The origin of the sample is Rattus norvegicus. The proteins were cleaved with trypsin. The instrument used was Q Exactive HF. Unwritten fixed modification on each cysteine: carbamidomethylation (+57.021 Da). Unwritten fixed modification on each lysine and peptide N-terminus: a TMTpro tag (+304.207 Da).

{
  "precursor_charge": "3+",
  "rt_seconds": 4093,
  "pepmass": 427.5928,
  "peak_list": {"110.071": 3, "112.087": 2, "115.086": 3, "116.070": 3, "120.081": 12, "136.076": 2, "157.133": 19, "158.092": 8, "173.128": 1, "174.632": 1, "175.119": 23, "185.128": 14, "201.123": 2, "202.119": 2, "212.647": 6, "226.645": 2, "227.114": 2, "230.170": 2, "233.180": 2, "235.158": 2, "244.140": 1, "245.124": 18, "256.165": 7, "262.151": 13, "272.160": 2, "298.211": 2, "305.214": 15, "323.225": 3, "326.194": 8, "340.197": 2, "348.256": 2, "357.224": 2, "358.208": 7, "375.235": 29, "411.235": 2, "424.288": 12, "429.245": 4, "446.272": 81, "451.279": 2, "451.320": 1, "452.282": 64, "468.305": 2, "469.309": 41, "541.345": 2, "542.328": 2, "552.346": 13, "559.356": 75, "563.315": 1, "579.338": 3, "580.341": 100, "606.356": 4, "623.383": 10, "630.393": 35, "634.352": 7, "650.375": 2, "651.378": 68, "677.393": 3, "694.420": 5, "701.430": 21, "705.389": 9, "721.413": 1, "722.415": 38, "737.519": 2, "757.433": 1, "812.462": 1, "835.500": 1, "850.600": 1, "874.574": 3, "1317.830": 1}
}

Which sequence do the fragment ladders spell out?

The 3+ precursor at m/z 427.5928 corresponds to a neutral mass of 1279.757 Da.

We read the y series from the C-terminus, starting from water plus a proton (19.018):
y1 175.119: +156.101 = R
y2 262.151: +87.032 = S
y3 375.235: +113.084 = L/I
y4 446.272: +71.037 = A
y5 559.356: +113.084 = L/I
y6 630.393: +71.037 = A
y7 701.430: +71.037 = A
Taking the last y ion from MH+ leaves 579.33 = possibly F + Q, after taking off the terminal +304.21

Stepping through the b ions from the N-terminus, beginning from a proton (1.007):
b1 452.282: +451.275 = F with the terminal +304.21
b2 580.341: +128.059 = Q
b3 651.378: +71.037 = A
b4 722.415: +71.037 = A
b5 835.500: +113.085 = L/I

The peptide comes out as FQAALALSR, calculated mass 1279.757 Da. Telling L from I takes more than these masses.

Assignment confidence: confident
Labelled peaks: 112.087 = imm. R-NH3, 120.081 = imm. F, 157.133 = int AL-CO, 158.092 = y1-NH3, 173.128 = int LS-CO, 175.119 = y1, 185.128 = int AL, 201.123 = int LS, 244.140 = y2-H2O, 245.124 = y2-NH3, 256.165 = int AAL, 262.151 = y2, 272.160 = int ALS, 298.211 = int LAL, 305.214 = tag ion, 357.224 = y3-H2O, 358.208 = y3-NH3, 375.235 = y3, 424.288 = a1, 429.245 = y4-NH3, 446.272 = y4, 452.282 = b1, 541.345 = y5-H2O, 542.328 = y5-NH3, 552.346 = a2, 559.356 = y5, 563.315 = b2-NH3, 580.341 = b2, 623.383 = a3, 630.393 = y6, 634.352 = b3-NH3, 651.378 = b3, 694.420 = a4, 701.430 = y7, 705.389 = b4-NH3, 722.415 = b4, 812.462 = y8-NH3, 835.500 = b5